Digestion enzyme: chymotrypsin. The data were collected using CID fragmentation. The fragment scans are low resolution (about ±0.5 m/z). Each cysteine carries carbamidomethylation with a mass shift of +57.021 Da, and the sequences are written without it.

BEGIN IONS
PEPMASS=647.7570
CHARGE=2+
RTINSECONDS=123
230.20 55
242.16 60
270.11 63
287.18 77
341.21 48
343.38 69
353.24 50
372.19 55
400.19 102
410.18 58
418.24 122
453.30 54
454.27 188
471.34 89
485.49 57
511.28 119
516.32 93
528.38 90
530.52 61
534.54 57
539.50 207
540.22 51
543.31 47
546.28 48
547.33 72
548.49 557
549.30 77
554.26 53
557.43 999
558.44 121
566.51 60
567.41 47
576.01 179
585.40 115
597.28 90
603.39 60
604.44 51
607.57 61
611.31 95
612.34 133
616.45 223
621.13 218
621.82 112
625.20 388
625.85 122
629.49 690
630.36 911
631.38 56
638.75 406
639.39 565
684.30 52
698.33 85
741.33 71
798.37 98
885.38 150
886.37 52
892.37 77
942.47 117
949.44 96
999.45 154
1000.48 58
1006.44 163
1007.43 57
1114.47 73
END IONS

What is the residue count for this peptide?
Peptide length = 16 residues.

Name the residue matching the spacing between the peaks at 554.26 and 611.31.
Observed 57.05, residue mass 57.02, matched to glycine (G).

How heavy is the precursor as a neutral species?
Subtract 1.00728 from the m/z and multiply the result by 2: 1293.499 Da.

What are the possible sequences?
SGGSGGGHSGGSGGNY
Conf.: 0.99

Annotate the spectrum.
y3	353.24
y4	410.18
y9++	418.24
y13++	547.33
y6	554.26
b15++	557.43
y14++	576.01
b8	597.28
y7	611.31
precursor-H2O++	638.75
b9	684.30
y8	698.33
b10	741.33
b11	798.37
b12	885.38
b12 iso1	886.37
y10	892.37
b13	942.47
y11	949.44
b14	999.45
b14 iso1	1000.48
y12	1006.44
y12 iso1	1007.43

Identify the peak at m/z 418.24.
The signal at m/z 418.24 corresponds to y9++, namely the last 9 residues (HSGGSGGNY), charge 2+.

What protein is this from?
Keratin, type I cytoskeletal 9 (KRT9, P35527), residues 543 to 558.

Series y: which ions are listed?
y3, y4, y6, y7, y8, y9, y10, y11, y12, y13 and y14.

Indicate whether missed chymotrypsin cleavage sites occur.
None were missed.